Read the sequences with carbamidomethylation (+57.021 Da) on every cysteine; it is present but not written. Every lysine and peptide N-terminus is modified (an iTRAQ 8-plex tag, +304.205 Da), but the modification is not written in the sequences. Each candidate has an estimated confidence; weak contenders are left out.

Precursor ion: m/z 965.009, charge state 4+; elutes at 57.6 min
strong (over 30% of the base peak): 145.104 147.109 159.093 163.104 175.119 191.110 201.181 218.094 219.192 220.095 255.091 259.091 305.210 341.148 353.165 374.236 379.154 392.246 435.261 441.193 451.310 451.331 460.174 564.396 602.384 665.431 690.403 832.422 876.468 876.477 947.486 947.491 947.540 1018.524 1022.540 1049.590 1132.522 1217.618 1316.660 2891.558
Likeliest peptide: TNVAEGAAAAGMGSSSVPENAGLLGWAMSSLTLK
Probability correct: 0.60
Other possibilities: anything else (prob. 0.40)
Neutral mass: 3856.007 Da
Peaks accounted for: 159.093 -> W immonium, 305.210 -> cleaved tag, 451.310 -> y1, 564.396 -> y2, 665.431 -> y3, 690.403 -> b4, 876.477 -> b6, 947.491 -> b7, 1018.524 -> b8, 1217.618 -> b11

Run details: Organism: Arachis hypogaea. Protease used: trypsin. Run on TripleTOF 5600.